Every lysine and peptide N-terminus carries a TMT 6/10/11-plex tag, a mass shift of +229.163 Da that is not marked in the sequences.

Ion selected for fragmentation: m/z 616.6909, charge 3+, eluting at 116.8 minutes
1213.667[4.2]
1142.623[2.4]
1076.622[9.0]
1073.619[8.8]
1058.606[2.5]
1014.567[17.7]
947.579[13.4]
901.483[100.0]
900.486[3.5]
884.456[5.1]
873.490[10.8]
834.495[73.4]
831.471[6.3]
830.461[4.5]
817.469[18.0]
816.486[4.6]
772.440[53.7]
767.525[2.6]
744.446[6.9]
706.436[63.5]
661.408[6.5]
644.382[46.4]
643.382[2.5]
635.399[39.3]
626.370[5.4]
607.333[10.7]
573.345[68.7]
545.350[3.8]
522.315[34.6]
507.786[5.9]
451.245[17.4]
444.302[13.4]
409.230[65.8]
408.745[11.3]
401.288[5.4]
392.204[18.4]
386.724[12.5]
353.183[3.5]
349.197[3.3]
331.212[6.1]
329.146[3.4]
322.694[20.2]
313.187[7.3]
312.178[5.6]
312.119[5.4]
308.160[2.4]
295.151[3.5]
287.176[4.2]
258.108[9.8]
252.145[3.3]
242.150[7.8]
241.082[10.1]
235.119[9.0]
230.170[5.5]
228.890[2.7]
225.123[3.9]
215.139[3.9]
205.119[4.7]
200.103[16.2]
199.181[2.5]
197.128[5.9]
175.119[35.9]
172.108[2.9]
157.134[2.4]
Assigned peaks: int(AQ-28) (172.108); y1 (175.119); int(AQ) (200.103); y3(2+) (205.119); cleaved tag (230.170); int(PH) (235.119); int(IQ) (242.150); int(QE) (258.108); y2-17 (295.151); y2 (312.178); int(IQA) (313.187); int(EAQ) (329.146); y3-17 (392.204); y3 (409.230); b2 (444.302); y4 (522.315); a3 (545.350); b3 (573.345); b4-18 (626.370); y5 (635.399); b4 (644.382); y6 (706.436); a5 (744.446); b5 (772.440); y7-17 (817.469); y7 (834.495); a6 (873.490); b6-17 (884.456); b6 (901.483); y8 (947.579); b7 (1014.567); y9-18 (1058.606); y9 (1076.622); b8 (1142.623); b9 (1213.667)
Best hit: TLEAQEIQAILPHR
Reliability: 99%
Mods: only the fixed ones
Chemical formula: C79[13C]4H139N22[15N]O24
Theoretical neutral mass: 1847.0468 Da
Share of listed intensity explained: 81%
From protein: 3-hydroxyacyl-[acyl-carrier-protein] dehydratase (fabZ, A0A0D6U5M7)
Position in protein: 7-20
Protein's organism: Lacticaseibacillus rhamnosus
Observed mass: 1847.051 Da
Order taken from the database: T1-L2

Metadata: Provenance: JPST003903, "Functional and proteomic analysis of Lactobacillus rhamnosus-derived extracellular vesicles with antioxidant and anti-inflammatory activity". Taxonomy: Lacticaseibacillus rhamnosus. Sample conditions: strain: BS-Pro-8 (KCTC 15876BP); material: bacterial vesicles (extracellular vesicles and cell-derived vesicles, pooled); method: TMT 6-plex, nano-LC C18, Orbitrap Exploris 480; tmt channels: extracellular vesicles and cell-derived vesicles. Digestion enzyme: trypsin. How were the ions fragmented? By HCD.